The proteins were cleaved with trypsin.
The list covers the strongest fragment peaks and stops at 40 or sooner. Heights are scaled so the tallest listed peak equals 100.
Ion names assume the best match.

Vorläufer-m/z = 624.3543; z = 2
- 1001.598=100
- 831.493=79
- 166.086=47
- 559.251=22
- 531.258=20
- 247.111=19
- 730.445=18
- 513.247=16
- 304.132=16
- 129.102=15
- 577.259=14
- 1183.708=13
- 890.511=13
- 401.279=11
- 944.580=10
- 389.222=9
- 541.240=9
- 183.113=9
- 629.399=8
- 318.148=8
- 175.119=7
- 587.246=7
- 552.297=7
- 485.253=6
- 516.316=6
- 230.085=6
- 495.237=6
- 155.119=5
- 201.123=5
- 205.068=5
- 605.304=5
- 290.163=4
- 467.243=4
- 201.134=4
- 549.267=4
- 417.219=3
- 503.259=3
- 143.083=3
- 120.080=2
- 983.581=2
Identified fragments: 175.119 y1 +R | 516.316 y4 +DII | 629.399 y5 +L | 730.445 y6 +T | 831.493 y7 +T | 944.580 y8 +I | 1001.598 y9 +G | 247.111 b2 +VM[+15.9949] | 304.132 b3 +G | 417.219 b4 +I | 983.581 y9-H2O | 183.113 b2-CH4SO | 389.222 a4 | 318.148 internal M[+15.9949]GI
Hits:
1. VM[+15.9949]GITTLDIIR, firm
PTMs: oxidation on M2
Explained intensity: 53%
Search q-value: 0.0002
Observed mass: 1246.694 Da